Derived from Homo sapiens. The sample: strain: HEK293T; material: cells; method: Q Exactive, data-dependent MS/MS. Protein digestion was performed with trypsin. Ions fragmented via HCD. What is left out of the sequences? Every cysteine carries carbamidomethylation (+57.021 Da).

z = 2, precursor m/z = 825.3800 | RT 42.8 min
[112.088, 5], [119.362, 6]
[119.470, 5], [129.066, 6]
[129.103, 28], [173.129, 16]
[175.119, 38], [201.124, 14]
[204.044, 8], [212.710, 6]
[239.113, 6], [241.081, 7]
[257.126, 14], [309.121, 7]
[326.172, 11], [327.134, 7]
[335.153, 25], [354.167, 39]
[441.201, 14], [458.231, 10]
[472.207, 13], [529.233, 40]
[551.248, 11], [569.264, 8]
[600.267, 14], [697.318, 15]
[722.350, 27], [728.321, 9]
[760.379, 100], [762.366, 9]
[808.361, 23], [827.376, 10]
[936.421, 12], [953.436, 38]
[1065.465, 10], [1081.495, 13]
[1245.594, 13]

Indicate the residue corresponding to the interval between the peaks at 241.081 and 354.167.
Gap of 113.086 observed, consistent with residue mass 113.084 for leucine or isoleucine (L/I).

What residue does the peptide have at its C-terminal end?
Arginine, R.

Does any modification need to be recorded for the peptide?
The answer is yes: cyclisation to pyroglutamate on the N-terminus.

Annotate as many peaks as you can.
175.12 y1, 335.15 y2, 472.21 y3, 529.23 y4, 600.27 y5, 728.32 y6, 953.44 y8, 1081.50 y9, 241.08 b2, 354.17 b3, 441.20 b4, 569.26 b5, 697.32 b6, 936.42 y8-17, 551.25 b5-18, 808.36 b7-17, 326.17 a3, 129.07 AG internal, 173.13 LS-28 internal, 201.12 LS internal, 257.13 QQ internal, 112.09 imm R-17

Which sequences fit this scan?
(-17.03)-QELSQQQPQAGHCR (confidence 0.99)

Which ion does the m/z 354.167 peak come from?
The signal at m/z 354.167 corresponds to b3, namely the first 3 residues (QEL), charge 1+.

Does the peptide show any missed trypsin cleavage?
The peptide contains none.